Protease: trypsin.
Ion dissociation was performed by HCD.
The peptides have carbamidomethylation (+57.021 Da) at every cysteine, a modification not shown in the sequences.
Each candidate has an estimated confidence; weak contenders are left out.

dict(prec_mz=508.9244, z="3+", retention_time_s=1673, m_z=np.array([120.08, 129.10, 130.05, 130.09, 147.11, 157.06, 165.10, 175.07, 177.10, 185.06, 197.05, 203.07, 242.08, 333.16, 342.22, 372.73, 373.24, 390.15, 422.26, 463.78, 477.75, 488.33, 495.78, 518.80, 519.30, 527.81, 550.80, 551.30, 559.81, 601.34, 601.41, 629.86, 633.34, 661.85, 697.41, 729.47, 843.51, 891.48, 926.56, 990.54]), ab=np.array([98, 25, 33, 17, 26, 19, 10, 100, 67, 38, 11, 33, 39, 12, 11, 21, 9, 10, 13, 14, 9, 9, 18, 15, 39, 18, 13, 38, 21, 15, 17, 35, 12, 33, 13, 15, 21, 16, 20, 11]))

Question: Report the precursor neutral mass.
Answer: That works out to 1523.751 Da: (m/z − 1.00728) × 3.

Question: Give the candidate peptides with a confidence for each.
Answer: DSGFQM(+15.99)NQLRGKK 0.99

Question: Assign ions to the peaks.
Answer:
| m/z | ion |
|---|---|
| 175.07 | a2 |
| 120.08 | imm. F |
| 242.08 | b3-H2O |
| 551.30 | y9-NH3++ |
| 185.06 | b2-H2O |
| 629.86 | y11-CH4SO++ |
| 661.85 | y11++ |
| 203.07 | b2 |
| 147.11 | y1 |
| 129.10 | y1-H2O |
| 559.81 | y9++ |
| 843.51 | y7 |
| 926.56 | y8-CH4SO |
| 495.78 | y8++ |
| 527.81 | y9-CH4SO++ |
| 601.41 | y5 |
| 130.09 | y1-NH3 |
| 729.47 | y6 |
| 601.34 | y10-CH4SO++ |
| 463.78 | y8-CH4SO++ |
| 422.26 | y7++ |
| 633.34 | y10++ |
| 333.16 | int. GFQ |
| 342.22 | int. RGK |
| 990.54 | y8 |
| 390.15 | int. QM(+15.99)N |
| 488.33 | y4 |

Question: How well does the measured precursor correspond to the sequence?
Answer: The expected m/z is 508.9244, making the error -0.1 ppm.

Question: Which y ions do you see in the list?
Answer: y1, y4, y5, y6, y7, y8, y9, y10 and y11.

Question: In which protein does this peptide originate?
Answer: Serotransferrin (TF, P02787), residues 123 to 135.